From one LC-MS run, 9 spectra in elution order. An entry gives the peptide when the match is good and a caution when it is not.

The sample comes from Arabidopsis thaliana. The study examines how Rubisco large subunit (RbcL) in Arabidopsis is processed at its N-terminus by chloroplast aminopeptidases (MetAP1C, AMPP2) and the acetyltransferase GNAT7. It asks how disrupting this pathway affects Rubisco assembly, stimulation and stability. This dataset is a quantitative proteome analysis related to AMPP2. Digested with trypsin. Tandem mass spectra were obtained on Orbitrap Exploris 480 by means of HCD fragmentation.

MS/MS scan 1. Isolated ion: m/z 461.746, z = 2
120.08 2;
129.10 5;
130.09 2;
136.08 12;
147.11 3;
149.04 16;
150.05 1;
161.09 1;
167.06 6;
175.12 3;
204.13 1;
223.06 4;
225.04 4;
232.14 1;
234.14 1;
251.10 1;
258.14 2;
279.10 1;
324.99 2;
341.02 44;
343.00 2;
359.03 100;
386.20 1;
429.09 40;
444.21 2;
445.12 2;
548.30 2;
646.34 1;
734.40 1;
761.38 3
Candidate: TSSVSGLGSK [90%]
Formula: C37H67N11O16; Calculated monoisotopic mass: 921.4767 Da; Residues whose order the peaks leave open: T1-S2, S3-V4, S5-G8
Fragment annotation:
y1 +K	147.11
y2 +S	234.14
y6	548.30
y8 +SV	734.40
y1-H2O	129.10
y1-NH3	130.09
b5-H2O	444.21
a2	161.09

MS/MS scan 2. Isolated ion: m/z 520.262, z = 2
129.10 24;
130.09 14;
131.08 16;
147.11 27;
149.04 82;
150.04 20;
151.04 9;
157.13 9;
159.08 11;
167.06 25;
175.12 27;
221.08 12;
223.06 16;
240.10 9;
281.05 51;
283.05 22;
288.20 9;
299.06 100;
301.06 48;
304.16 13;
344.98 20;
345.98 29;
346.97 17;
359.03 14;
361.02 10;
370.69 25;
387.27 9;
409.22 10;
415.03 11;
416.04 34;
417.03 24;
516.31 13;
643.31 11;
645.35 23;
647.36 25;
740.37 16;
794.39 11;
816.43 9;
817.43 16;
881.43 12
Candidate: LALDHADER [60%]; EGIPPDQQR [10%]; another sequence or form [30%]
Fragment annotation for the leading candidate:
y1 +R	175.12
y2 +E	304.16
a2	157.13

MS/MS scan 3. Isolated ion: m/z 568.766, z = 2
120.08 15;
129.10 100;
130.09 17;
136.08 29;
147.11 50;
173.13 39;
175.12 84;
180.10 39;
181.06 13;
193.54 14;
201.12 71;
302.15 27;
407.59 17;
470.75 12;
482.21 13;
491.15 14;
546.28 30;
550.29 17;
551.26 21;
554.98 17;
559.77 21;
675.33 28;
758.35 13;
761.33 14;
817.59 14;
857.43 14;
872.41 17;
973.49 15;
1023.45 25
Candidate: LSNM[+15.9949]EELER [99%]
Formula: C45H77N13O19S; Calculated monoisotopic mass: 1135.5179 Da; Residues whose order the peaks leave open: N3-M4, E6-E8
Fragment annotation:
y1 +R	175.12
y4 +ELE	546.28
y5 +E	675.33
y8 +SNM[+15.9949]	1023.45
b2 +LS	201.12
y7-CH4SO	872.41
a2	173.13

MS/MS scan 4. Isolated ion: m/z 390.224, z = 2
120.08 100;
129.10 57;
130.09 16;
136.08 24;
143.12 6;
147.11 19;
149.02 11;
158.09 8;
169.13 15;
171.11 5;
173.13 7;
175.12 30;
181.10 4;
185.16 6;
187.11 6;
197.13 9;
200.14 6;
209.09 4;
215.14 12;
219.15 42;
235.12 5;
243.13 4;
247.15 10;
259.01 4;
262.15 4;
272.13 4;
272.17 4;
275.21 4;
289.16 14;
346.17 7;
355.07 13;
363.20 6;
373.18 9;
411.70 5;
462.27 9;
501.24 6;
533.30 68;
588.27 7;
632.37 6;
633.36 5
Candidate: FVAVSTR [99%]
Formula: C35H58N10O10; Calculated monoisotopic mass: 778.4337 Da; Residues whose order the peaks leave open: S5-T6
Fragment annotation:
y1 +R	175.12
y3 +ST	363.20
y4 +V	462.27
y5 +A	533.30
y6 +V	632.37
b2 +FV	247.15
y1-NH3	158.09
y3-NH3	346.17
a2	219.15
internal VA-CO	143.12
internal VA	171.11
internal VS	187.11
immonium F	120.08

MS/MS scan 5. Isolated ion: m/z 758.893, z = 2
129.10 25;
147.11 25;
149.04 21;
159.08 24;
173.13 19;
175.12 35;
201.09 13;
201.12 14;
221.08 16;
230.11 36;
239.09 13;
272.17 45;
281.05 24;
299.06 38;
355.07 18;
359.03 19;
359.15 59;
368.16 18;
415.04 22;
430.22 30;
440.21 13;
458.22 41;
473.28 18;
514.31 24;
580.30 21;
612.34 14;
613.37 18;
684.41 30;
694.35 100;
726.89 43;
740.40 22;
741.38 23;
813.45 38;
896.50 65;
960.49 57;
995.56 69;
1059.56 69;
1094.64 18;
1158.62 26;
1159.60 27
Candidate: TGAEVVM[+15.9949]EAVNKPR [99%]
Formula: C63H109N19O22S; Calculated monoisotopic mass: 1515.7715 Da; Residues whose order the peaks leave open: T1-G2, N11-K12
Fragment annotation:
y1 +R	175.12
y2 +P	272.17
y4 +NK	514.31
y5 +V	613.37
y6 +A	684.41
y7 +E	813.45
y8 +M[+15.9949]	960.49
y9 +V	1059.56
y10 +V	1158.62
b2 +TG	159.08
b3 +A	230.11
b4 +E	359.15
b5 +V	458.22
y8-CH4SO	896.50
y9-CH4SO	995.56
y10-CH4SO	1094.64
b5-H2O	440.21
p-CH4SO(2+)	726.89
internal AE	201.09

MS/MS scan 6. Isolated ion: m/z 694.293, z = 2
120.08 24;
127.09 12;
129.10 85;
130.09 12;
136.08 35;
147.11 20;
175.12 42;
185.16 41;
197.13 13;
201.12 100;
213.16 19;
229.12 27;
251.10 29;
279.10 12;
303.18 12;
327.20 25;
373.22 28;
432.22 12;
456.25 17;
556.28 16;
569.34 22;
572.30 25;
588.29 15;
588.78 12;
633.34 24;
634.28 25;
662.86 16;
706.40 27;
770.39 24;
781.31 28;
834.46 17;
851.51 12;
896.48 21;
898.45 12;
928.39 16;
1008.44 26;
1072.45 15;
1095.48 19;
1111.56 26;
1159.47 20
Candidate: DLSGSFM[+15.9949]SDEQR [99%]
Formula: C55H86N16O24S; Calculated monoisotopic mass: 1386.5722 Da; Residues whose order the peaks leave open: D1-L2, G4-S5, S8-D9
Fragment annotation:
y1 +R	175.12
y2 +Q	303.18
y3 +E	432.22
y5 +SD	634.28
y6 +M[+15.9949]	781.31
y7 +F	928.39
y9 +GS	1072.45
y10 +S	1159.47
b2 +DL	229.12
y9-CH4SO	1008.44
a2	201.12
immonium F	120.08

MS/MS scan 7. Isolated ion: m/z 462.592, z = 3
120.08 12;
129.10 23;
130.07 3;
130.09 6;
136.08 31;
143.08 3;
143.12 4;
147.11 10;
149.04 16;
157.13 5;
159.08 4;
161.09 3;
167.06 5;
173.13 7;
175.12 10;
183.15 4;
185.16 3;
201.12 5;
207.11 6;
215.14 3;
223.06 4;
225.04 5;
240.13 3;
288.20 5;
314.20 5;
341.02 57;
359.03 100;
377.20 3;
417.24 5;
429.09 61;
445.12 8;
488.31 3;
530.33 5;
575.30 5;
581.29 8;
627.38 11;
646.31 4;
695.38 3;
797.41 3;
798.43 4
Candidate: STAEKEIPIELR [90%]
Formula: C60H104N16O21; Calculated monoisotopic mass: 1384.7562 Da; Source protein: 3-hydroxyacyl-[acyl-carrier-protein] dehydratase (At5g10160, Q9LX13); Residues: 56-67; Protein's organism: Arabidopsis thaliana; Residues whose order the peaks leave open: S1-E6
Fragment annotation:
y1 +R	175.12
y2 +L	288.20
y3 +E	417.24
y4 +I	530.33
y5 +P	627.38
y5(2+)	314.20
b6	646.31
a2	161.09

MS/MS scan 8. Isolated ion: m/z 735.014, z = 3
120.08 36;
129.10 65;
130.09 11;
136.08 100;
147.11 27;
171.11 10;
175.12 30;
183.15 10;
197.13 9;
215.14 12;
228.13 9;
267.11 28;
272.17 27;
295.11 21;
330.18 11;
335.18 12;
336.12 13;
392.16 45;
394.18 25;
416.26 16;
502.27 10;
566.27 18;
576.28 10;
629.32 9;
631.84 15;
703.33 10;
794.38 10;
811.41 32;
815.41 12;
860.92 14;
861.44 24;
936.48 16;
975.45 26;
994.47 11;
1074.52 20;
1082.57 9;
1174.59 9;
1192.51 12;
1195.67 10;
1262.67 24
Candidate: DGYM[+15.9949]VSSGQPTKEYIDAAVR [90%]
Formula: C94H147N25O34S; Calculated monoisotopic mass: 2202.0263 Da; Residues whose order the peaks leave open: D1-Y3, M4-V5, S6-Q9, P10-K12, E13-D16, A17-V19
Fragment annotation:
y1 +R	175.12
y4 +AAV	416.26
y8	936.48
y11 +PTK	1262.67
y11(2+)	631.84
y15(2+)	811.41
b3 +DGY	336.12
immonium Y	136.08

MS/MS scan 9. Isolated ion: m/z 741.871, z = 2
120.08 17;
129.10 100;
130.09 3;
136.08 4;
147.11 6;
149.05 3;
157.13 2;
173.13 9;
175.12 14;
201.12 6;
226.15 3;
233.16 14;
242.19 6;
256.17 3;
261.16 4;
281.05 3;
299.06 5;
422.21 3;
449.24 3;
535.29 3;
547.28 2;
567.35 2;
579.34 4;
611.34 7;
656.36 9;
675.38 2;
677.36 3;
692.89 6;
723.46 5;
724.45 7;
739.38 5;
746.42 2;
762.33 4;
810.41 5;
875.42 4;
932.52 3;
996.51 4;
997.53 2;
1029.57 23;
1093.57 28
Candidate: SLETFEVDISNTK [90%]
Formula: C64H103N15O25; Calculated monoisotopic mass: 1481.7250 Da; Residues whose order the peaks leave open: S1-L2, E3-V7, D8-I9, S10-T12
Fragment annotation:
y1 +K	147.11
y4 +SNT	449.24
y6 +DI	677.36
b2 +SL	201.12
y1-H2O	129.10
y1-NH3	130.09
a2	173.13
immonium F	120.08